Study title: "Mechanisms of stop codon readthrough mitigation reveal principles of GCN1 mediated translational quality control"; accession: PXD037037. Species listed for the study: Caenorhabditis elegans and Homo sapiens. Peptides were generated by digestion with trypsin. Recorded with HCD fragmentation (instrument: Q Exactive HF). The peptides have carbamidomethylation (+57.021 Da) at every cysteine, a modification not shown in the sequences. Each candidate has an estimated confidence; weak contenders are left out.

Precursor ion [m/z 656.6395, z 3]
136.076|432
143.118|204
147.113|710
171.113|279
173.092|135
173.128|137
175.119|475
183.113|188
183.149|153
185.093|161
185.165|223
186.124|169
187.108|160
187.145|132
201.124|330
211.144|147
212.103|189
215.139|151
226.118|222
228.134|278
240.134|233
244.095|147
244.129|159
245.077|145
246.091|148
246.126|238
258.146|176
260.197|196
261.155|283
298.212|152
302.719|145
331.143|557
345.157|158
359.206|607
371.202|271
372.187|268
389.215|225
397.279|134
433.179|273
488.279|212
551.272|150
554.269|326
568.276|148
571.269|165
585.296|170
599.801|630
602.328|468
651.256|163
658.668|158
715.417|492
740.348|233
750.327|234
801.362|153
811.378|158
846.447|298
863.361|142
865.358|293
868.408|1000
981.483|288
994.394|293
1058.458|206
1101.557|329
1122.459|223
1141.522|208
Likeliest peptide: MSM[Oxidation]REVDEQMLNVQNK (0.50) / M[Oxidation]SMREVDEQMLNVQNK (0.50)
From protein: Tubulin beta-2 chain (tbb-2, P52275) | Location: 321-336
Peak assignments, assuming the first:
y1: 147.113
y2: 261.155
y3: 389.215
y4: 488.279
y5: 602.328
y6: 715.417
y7: 846.447
b5: 651.256
b6: 750.327
b7: 865.358
b7++: 433.179
b8: 994.394
b9: 1122.459
y2-NH3: 244.129
y3-H2O: 371.202
y3-NH3: 372.187
y5-NH3: 585.296
b7-CH4SO: 801.362
b9-CH4SO: 1058.458